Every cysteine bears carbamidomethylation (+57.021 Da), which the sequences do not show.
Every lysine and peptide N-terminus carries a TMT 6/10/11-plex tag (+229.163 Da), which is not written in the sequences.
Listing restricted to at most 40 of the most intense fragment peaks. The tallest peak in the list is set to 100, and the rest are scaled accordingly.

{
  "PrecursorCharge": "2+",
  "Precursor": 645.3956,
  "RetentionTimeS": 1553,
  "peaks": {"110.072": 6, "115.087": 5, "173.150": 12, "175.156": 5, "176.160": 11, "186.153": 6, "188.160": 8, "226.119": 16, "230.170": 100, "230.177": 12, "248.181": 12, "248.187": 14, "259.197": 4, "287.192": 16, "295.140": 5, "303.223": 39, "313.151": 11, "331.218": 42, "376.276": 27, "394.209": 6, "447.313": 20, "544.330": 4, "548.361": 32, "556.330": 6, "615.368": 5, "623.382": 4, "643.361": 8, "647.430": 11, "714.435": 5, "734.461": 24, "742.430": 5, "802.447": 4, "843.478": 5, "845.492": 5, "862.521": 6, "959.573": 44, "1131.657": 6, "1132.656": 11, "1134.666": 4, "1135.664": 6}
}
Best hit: TPQSVTAK (0.99)
Modified residues: only the fixed ones
Elemental formula: C51[13C]8H102N12[15N]2O17
Monoisotopic mass: 1288.7756 Da
Mass error: +0.8 ppm
Explained intensity: 72%
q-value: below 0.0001
Protein: Protein LYRIC (MTDH, Q86UE4)
Position in protein: 143-150
Taxon: Homo sapiens
Measured neutral mass: 1288.777 Da
Marked peaks:
226.119  int PQ
230.170  intact tag
295.140  int PQS-18
303.223  a1
313.151  int PQS
331.218  b1
376.276  y1
447.313  y2
548.361  y3
556.330  b3
615.368  a4
643.361  b4
647.430  y4
714.435  a5
734.461  y5
742.430  b5
843.478  b6
845.492  y6-17
862.521  y6
959.573  y7

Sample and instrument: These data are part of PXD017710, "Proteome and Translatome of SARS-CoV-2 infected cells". The sample was prepared from Homo sapiens. Experimental condition: run type: fraction series; material: cells; fraction: 6. Digestion: trypsin. Which instrument and fragmentation? Q Exactive HF and HCD.